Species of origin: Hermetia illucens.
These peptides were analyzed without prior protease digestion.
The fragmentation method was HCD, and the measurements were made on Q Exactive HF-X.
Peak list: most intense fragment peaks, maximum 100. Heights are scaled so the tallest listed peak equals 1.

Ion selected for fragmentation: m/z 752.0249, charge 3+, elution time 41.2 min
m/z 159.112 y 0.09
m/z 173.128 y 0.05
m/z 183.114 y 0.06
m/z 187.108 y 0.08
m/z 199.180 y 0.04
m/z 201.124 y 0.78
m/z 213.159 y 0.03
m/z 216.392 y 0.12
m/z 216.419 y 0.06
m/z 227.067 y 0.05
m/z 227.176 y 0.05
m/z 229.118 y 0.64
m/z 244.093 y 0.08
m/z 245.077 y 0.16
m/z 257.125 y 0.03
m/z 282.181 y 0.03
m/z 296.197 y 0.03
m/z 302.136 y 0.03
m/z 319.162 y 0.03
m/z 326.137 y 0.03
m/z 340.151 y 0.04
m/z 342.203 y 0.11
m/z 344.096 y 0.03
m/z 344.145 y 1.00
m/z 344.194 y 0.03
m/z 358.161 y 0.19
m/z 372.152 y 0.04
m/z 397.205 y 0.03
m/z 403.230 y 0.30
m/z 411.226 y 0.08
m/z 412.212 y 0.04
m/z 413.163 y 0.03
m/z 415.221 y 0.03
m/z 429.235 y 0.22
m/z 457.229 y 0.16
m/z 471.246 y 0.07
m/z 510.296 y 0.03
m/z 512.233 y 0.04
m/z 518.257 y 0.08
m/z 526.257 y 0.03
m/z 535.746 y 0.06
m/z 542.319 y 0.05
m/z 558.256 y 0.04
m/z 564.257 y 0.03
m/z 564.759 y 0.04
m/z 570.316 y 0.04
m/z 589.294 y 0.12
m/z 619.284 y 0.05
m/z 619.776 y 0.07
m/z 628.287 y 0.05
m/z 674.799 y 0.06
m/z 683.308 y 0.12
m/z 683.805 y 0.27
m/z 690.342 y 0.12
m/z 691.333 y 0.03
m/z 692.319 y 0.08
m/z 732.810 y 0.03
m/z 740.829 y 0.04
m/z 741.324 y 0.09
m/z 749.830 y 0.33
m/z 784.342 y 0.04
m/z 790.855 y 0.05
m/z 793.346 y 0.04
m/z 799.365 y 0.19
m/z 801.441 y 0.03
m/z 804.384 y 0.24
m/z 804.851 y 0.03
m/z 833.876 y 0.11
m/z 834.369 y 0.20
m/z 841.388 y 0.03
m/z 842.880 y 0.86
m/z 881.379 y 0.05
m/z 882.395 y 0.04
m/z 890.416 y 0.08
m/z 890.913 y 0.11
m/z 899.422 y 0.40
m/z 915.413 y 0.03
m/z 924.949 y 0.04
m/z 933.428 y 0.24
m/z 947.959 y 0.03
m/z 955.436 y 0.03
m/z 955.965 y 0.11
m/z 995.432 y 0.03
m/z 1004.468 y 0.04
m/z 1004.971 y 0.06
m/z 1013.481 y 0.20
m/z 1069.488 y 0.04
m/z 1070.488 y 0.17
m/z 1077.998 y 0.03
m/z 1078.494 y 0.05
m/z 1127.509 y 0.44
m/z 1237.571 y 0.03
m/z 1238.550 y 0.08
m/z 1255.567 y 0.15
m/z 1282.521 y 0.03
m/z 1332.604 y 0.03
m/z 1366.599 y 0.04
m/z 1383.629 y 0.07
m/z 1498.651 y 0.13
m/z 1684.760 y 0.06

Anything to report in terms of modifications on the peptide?
No, none.

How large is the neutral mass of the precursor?
Take the m/z, subtract 1.00728, multiply what remains by 3, and you get 2253.053 Da.

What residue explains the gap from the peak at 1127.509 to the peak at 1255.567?
Difference 128.058, in line with glutamine (Q) (residue mass 128.059).

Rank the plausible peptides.
VEDLLSVDQQGHENTADREV [very high]

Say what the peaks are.
internal SV-CO = 159.112, internal SV = 187.108, internal LL-CO = 199.180, a2 = 201.124, internal ED-H2O = 227.067, internal LL = 227.176, b2 = 229.118, internal DQ = 244.093, internal ED = 245.077, internal QQ = 257.125, internal SVD = 302.136, b3-H2O = 326.137, internal EDL-H2O = 340.151, internal DLL = 342.203, b3 = 344.145, internal EDL = 358.161, internal DQQ = 372.152, y3 = 403.230, internal LSVD = 415.221, a4 = 429.235, b4 = 457.229, internal EDLL = 471.246, y4 = 518.257, y9 2+ = 535.746, a5 = 542.319, y10 2+ = 564.257, y10 2+ isotope = 564.759, b5 = 570.316, y5 = 589.294, y11-H2O 2+ = 619.284, y11-NH3 2+ = 619.776, y11 2+ = 628.287, y12-H2O 2+ = 683.308, y12-NH3 2+ = 683.805, y6 = 690.342, y12 2+ = 692.319, y13-H2O 2+ = 740.829, y13-NH3 2+ = 741.324, y13 2+ = 749.830, y14-NH3 2+ = 790.855, y14 2+ = 799.365, y7 = 804.384, y15-H2O 2+ = 833.876, y15-NH3 2+ = 834.369, y15 2+ = 842.880, y16-H2O 2+ = 890.416, y16-NH3 2+ = 890.913, y16 2+ = 899.422, y8-H2O = 915.413, y8 = 933.428, y17 2+ = 955.965, b18 2+ = 1004.468, y18-NH3 2+ = 1004.971, y18 2+ = 1013.481, y19-NH3 2+ = 1069.488, y9 = 1070.488, y19 2+ = 1077.998, y19 2+ isotope = 1078.494, y10 = 1127.509, y11-NH3 = 1238.550, y11 = 1255.567, y12-NH3 = 1366.599, y12 = 1383.629, y13 = 1498.651, y15 = 1684.760

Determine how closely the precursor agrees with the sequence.
Error in ppm: +0.9 (calculated m/z 752.0243).

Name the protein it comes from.
Uncharacterized protein (HERILL_LOCUS140, A0A7R8UA42), residues 33 to 52.

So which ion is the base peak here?
The peak at m/z 344.145 is assigned to b3, which represents the first 3 residues (VED), charge 1+.

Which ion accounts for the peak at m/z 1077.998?
m/z 1077.998: y19 2+, the last 19 residues (EDLLSVDQQGHENTADREV), charge 2+.